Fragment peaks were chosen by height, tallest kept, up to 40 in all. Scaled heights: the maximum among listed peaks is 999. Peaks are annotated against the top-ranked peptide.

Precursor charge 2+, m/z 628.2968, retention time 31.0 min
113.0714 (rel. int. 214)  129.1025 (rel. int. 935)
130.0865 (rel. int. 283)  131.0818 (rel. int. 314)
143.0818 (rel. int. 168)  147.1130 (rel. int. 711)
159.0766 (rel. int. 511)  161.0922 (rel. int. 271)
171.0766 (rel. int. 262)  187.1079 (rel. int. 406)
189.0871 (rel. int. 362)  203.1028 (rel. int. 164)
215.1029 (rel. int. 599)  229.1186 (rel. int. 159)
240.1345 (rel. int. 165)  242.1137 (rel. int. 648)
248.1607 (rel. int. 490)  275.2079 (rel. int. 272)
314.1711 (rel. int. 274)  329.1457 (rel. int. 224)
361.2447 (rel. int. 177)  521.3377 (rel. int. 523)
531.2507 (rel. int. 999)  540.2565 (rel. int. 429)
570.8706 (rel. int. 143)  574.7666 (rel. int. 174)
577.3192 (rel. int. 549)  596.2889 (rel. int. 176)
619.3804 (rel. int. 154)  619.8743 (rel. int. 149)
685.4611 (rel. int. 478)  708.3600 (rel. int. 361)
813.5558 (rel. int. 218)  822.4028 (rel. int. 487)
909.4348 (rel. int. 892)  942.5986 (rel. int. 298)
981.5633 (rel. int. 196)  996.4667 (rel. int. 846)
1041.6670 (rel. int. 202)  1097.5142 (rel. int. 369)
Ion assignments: 147.1130 y(1)+, 248.1607 y(2)+, 361.2447 y(3)+, 577.3192 y(5)+, 708.3600 y(6)+, 822.4028 y(7)+, 909.4348 y(8)+, 996.4667 y(9)+, 1097.5142 y(10)+, 159.0766 b(2)+, 129.1025 y(1)-H2O+, 130.0865 y(1)-NH3+, 540.2565 y(10)-H2O++, 242.1137 b(3)-H2O+, 329.1457 b(4)-H2O+, 131.0818 a(2)+, 161.0922 ST-CO internal, 171.0766 ST-H2O internal, 189.0871 ST internal
First choice: ASTSSNMSEITK - secure
Modified residues: none | Share of listed intensity explained: 60% | Backbone bonds with an ion: 9 of 11 | Species: Drosophila melanogaster | Observed mass: 1254.579 Da | Residues whose order the peaks leave open: A1-S2, S8-E9
Likely interfering peptide: DVVEKPTIVKK/2 at m/z 628.39, with 215.1029 b(2)+, 275.2079 y(2)+, 314.1711 b(3)+, 685.4611 y(6)+, 813.5558 y(7)+, 942.5986 y(8)+, 981.5633 b(9)+, 1041.6670 y(9)+

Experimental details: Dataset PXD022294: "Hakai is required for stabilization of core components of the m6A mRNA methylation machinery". Organism(s): Drosophila melanogaster. Conditions of this sample: strain: S2R+; material: cells; silac mix: Hakai knockdown (heavy) vs lacZ control knockdown (light), forward. Digestion protease: trypsin. Fragment spectra were generated by HCD and measured on Q Exactive Plus.